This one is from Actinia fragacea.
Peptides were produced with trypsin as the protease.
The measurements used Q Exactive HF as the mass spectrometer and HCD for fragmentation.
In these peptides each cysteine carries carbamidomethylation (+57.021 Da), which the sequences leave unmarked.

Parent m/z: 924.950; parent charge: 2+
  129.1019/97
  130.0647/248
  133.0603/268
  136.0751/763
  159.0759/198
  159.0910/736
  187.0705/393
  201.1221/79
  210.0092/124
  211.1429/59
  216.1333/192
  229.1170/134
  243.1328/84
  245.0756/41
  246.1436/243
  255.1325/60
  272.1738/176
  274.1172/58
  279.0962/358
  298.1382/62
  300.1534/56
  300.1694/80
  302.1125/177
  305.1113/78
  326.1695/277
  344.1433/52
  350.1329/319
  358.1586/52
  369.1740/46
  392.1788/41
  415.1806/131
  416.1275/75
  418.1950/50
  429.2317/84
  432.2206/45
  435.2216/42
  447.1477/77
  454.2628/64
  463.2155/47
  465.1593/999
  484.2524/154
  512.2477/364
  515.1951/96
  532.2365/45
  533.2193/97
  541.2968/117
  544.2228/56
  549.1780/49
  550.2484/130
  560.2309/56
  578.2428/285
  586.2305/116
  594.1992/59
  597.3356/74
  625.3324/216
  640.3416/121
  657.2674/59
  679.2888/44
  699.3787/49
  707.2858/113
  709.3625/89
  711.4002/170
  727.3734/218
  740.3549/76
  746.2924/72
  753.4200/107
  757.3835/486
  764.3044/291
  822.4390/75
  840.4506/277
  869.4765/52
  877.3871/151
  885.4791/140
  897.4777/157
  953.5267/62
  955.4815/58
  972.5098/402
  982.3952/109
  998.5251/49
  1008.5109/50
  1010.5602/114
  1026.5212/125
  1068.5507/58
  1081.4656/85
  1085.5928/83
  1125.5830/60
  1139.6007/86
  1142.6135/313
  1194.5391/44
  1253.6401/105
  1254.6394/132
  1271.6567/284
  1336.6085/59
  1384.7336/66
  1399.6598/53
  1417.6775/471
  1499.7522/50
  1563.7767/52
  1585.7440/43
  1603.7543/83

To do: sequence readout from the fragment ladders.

The precursor has m/z 924.950 and charge 2+, which gives a neutral mass of 1847.885 Da.

y ions, from the C-terminus, starting at water plus a proton (19.018):
y1 133.0603: +114.0425 = N
y2 246.1436: +113.0833 = L/I
y3 432.2206: +186.0770 = W
y? 757.3835: +325.1629 = residues not identified by this step
y? 885.4791: +128.0956 = K
y? 972.5098: +87.0307 = S
y? 1085.5928: +113.0830 = L/I
y? 1142.6135: +57.0207 = G
y? 1271.6567: +129.0432 = E
y? 1384.7336: +113.0769 = L/I
From: last y ion; to: whole peptide (MH+); difference: 464.16 = residues not identified by this step

b series | from N-terminus | start H+ (1.007):
b? 187.0705: +186.0632 = possibly W, or A + D, or E + G (order not shown)
b? 350.1329: +163.0624 = Y
b? 465.1593: +115.0264 = D
b? 578.2428: +113.0835 = L/I
b? 707.2858: +129.0430 = E
b? 764.3044: +57.0186 = G
b? 877.3871: +113.0827 = L/I
b? 1417.6775: +540.2904 = residues not identified by this step
b? 1603.7543: +186.0768 = W
The last b ion falls 227.13 short of MH+ minus water, which corresponds to possibly A + R, or L/I + N, or Q + V (order not shown)

These singly charged ions give only part of the sequence: [gap 186.0632]YDLEGLSK[gap 325.1629]WLN. Any L could be I.

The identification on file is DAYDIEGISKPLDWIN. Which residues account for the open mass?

DA weighs 186.064, for the gap of 186.0632.
PLD weighs 325.164, for the gap of 325.1629.
The whole peptide comes to 1847.894 Da, against 1847.885 measured.

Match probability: 0.99
Matched peaks: {"y1": 133.0603, "y2": 246.1436, "y3": 432.2206, "y6": 757.3835, "y7": 885.4791, "y8": 972.5098, "y9": 1085.5928, "y10": 1142.6135, "y11": 1271.6567, "y12": 1384.7336, "b2": 187.0705, "b3": 350.1329, "b4": 465.1593, "b5": 578.2428, "b6": 707.2858, "b7": 764.3044, "b8": 877.3871, "b13": 1417.6775, "b14": 1603.7543, "y2-NH3": 229.1170, "y6-NH3": 740.3549, "y8-NH3": 955.4815, "y10-NH3": 1125.5830, "y11-H2O": 1253.6401, "y11-NH3": 1254.6394, "b4-H2O": 447.1477, "b5-H2O": 560.2309, "b7-H2O": 746.2924, "b13-H2O": 1399.6598, "b14-H2O": 1585.7440, "a2": 159.0759, "a5": 550.2484, "a6": 679.2888, "internal IS": 201.1221, "internal PL": 211.1429, "internal SK": 216.1333, "internal IE": 243.1328, "internal WI-CO": 272.1738, "internal DW-CO": 274.1172, "internal YD": 279.0962, "internal IEG": 300.1534, "internal WI": 300.1694, "internal DW": 302.1125, "internal PLD": 326.1695, "internal DIE": 358.1586, "internal YDI": 392.1788, "internal DIEG": 415.1806, "internal KPLD": 454.2628, "internal AYDI": 463.2155, "internal PLDW": 512.2477, "internal PLDWI": 625.3324, "immonium Y": 136.0751, "immonium W": 159.0910}